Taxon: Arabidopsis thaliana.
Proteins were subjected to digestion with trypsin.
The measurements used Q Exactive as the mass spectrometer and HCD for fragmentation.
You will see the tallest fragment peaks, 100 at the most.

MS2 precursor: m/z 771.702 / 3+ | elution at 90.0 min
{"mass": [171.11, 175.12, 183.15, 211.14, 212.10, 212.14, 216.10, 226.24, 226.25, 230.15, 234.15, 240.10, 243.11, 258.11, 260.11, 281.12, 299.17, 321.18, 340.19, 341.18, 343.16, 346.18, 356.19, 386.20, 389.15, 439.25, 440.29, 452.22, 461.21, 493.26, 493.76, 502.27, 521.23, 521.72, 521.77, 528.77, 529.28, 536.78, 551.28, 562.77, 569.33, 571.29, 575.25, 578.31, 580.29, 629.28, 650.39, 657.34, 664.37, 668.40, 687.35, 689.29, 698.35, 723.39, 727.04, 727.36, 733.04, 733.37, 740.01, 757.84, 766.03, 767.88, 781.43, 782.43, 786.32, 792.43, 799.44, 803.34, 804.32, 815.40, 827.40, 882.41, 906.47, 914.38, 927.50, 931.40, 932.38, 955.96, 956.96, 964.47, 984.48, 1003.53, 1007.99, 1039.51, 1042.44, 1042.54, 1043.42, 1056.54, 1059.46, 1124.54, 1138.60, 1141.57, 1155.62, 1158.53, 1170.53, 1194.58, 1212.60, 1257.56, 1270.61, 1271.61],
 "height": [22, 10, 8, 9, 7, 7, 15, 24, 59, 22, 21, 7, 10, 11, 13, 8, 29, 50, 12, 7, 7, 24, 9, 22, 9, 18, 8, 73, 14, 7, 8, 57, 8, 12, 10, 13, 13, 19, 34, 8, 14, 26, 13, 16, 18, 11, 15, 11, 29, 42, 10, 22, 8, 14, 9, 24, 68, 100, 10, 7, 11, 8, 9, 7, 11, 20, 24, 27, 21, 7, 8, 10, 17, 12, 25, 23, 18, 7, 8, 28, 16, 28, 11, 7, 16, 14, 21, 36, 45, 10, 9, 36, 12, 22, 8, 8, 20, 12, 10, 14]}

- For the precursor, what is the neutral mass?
  The expression (m/z − 1.00728) × 3 evaluates to 2312.084 Da.

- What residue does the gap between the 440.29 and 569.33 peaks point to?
  They sit 129.04 apart, and that matches glutamate (E) (residue mass 129.04).

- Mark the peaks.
  212.14  b2-H2O
230.15  b2
234.15  y2
321.18  y3
340.19  PLE internal
356.19  NQL internal
389.15  MQE internal
439.25  PLEV internal
440.29  b4
452.22  y4
493.26  y9-H2O 2+
493.76  y9-NH3 2+
502.27  y9 2+
528.77  b9 2+
529.28  b9 2+ isotope
536.78  y10-H3PO4 2+
551.28  y5
569.33  b5
580.29  y11-H3PO4 2+
629.28  y11 2+
650.39  b6-H2O
664.37  y6
668.40  b6
698.35  PLEVMQ internal
757.84  y13 2+
766.03  precursor-NH3 3+
781.43  b7-H2O
792.43  y7
799.44  b7
906.47  y8
927.50  b8
1003.53  y9
1039.51  b9-NH3
1056.54  b9
1170.53  y10
1212.60  b11-H3PO4
1257.56  y11

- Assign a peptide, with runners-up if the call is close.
  1) KTPLEVMQESS[Phospho]PNQLVMSSK 98%

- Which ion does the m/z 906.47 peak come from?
  m/z 906.47 is y8: the last 8 residues (NQLVMSSK), charge 1+.

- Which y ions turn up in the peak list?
  y2, y3, y4, y5, y6, y7, y8, y9, y10, y11 and y13.

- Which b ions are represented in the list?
  b2, b4, b5, b6, b7, b8 and b9.

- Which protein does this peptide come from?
  C-terminal binding protein AN (AN, O23702), residues 478 to 497; number of other genes with the same peptide: 2.